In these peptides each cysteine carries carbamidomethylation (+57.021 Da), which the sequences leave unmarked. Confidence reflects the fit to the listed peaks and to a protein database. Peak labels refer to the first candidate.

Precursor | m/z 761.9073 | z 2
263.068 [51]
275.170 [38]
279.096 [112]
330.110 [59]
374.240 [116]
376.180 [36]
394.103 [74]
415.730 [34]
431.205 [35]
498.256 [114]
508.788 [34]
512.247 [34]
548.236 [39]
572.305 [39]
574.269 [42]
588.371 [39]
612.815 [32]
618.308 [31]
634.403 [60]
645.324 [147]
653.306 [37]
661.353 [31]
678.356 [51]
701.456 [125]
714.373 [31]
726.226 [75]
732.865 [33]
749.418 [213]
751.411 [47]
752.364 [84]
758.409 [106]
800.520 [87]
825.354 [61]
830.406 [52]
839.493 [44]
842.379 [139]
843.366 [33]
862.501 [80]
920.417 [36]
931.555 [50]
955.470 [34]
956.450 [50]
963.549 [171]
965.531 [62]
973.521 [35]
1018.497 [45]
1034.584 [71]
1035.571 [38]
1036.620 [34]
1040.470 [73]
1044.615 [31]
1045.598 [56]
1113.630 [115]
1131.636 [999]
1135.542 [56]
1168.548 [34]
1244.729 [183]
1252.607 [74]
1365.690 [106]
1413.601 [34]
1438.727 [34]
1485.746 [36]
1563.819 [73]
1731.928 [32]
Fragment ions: y2 +QK 275.170 | y3 +V 374.240 | y5 +FI 634.403 | y6 +D 749.418 | y7 +I 862.501 | y8 +T 963.549 | y9 +A 1034.584 | y10 +P 1131.636 | y11 +L 1244.729 | b2 +YD 279.096 | y9-H2O(2+) 508.788 | y10-H2O 1113.630 | b9-H2O 1018.497 | internal PATID 498.256 | internal PATIDF 645.324
Match: YDLPATIDFIVQK
Confidence: 99%
Modifications: none | Chemical formula: C72H111N15O21 | Explained intensity: 49% | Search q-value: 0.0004 | Source protein: Gastric triacylglycerol lipase (Lipf, Q9CPP7) | Residues: 147-159 | Precursor neutral mass: 1521.800 Da | Order not shown by the fragments: Y1-D2, F9-I10, Q12-K13

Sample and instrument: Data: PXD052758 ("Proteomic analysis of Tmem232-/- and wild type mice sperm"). The analysed material came from Mus musculus. The sample: material: sperm from caudal epididymis; time: 8 weeks old; multiplexed genotypes: Tmem232 knockout and wild type. Enzyme used for proteolysis: trypsin. The spectra were recorded on timsTOF Pro. The software merged each recognised isotope cluster into one peak at charge 1.